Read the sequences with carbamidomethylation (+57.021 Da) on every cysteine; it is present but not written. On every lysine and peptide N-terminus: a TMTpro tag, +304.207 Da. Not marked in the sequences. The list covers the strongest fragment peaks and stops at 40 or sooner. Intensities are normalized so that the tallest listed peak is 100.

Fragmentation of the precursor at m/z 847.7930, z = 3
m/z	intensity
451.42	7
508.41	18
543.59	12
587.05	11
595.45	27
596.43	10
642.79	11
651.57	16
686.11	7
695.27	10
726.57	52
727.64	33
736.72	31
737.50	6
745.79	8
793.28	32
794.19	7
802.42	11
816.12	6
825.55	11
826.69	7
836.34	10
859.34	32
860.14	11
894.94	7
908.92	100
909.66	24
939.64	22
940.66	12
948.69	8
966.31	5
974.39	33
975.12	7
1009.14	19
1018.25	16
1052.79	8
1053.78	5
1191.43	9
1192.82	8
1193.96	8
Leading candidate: ISVTNEHSESTLNVMSGK [very strong, 99%]
Formula: C95[13C]14H183N25[15N]4O37S
Calculated mass: 2540.3401 Da
Mass error: +6.7 ppm
Explained intensity: 64%
Protein match: Phosphatidylinositol 4-kinase alpha (PI4KA, P42356)
Organism: Homo sapiens
Neutral mass: 2540.357 Da
Order not shown by the fragments: I1-E6
Explained peaks: 908.92 b14++, 726.57 y4+, 974.39 b15++, 859.34 b13++, 736.72 b11-H2O++, 595.45 y3+, 939.64 y6+, 508.41 y2+, 651.57 b9++, 543.59 b7++, 940.66 y6+ 13C, 587.05 b8++, 825.55 y5+, 695.27 b10++, 596.43 y3+ 13C, 948.69 b6+, 1052.79 y7+, 826.69 y5+ 13C, 451.42 y1+, 1053.78 y7+ 13C

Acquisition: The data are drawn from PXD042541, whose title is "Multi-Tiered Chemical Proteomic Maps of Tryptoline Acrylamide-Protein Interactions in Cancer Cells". Sample organism: Homo sapiens. The study maps protein targets of stereochemically defined, alkyne-tagged tryptoline acrylamide electrophiles (stereoprobes) in human cancer cells. It combines protein-directed and cysteine-directed activity-based protein profiling of compound-treated cells. Each run appears to combine several compound treatments in one multiplexed sample. Human cancer cells treated with alkynylated stereoprobes; labelled proteins enriched and analysed by multiplexed chemoproteomic LC-MS/MS on Orbitrap Fusion/Eclipse. Conditions of this sample: strain: Ramos; material: cells. The proteins underwent trypsin digestion. Fragmentation used: CID. Expect fragment mass errors of up to 0.5 m/z.